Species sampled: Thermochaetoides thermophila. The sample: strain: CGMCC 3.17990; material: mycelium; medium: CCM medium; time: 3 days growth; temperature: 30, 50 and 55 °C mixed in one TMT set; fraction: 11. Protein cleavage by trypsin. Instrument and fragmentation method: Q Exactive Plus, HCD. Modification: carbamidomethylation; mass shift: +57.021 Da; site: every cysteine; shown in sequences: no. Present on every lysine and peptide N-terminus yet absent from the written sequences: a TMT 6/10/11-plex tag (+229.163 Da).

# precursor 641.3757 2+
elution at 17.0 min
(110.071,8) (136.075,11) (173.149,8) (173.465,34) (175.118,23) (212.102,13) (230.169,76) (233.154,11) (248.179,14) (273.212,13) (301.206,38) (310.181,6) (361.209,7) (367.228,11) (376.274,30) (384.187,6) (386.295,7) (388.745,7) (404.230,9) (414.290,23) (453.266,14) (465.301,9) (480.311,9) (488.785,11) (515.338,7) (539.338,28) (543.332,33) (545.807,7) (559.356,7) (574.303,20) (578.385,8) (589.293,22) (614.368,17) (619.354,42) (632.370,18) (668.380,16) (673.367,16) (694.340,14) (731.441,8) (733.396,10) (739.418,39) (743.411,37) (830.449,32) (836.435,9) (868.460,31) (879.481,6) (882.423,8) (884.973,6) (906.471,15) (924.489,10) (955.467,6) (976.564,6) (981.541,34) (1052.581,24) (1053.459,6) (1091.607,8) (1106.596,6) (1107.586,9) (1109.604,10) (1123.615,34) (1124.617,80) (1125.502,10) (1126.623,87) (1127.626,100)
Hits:
  ALEAEYK: 99%
Modifications: only the fixed ones; Monoisotopic mass: 1280.7382 Da; Mass error: -1.1 ppm; Matched intensity: 37%; Cleavages seen: 6 of 6; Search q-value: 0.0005; Source protein: Cytochrome c oxidase assembly-like protein (CTHT_0045520, G0S9E1); Position in protein: 61-67; Precursor neutral mass: 1280.737 Da; Order not shown by the fragments: none
Annotation: 376.274: y1; 539.338: y2; 668.380: y3; 739.418: y4; 868.460: y5; 981.541: y6; 301.206: b1; 414.290: b2; 543.332: b3; 614.368: b4; 743.411: b5; 906.471: b6; 361.209: y4-H2O 2+; 273.212: a1; 386.295: a2; 515.338: a3; 632.370: precursor-H2O 2+; 136.075: imm Y; 230.169: intact tag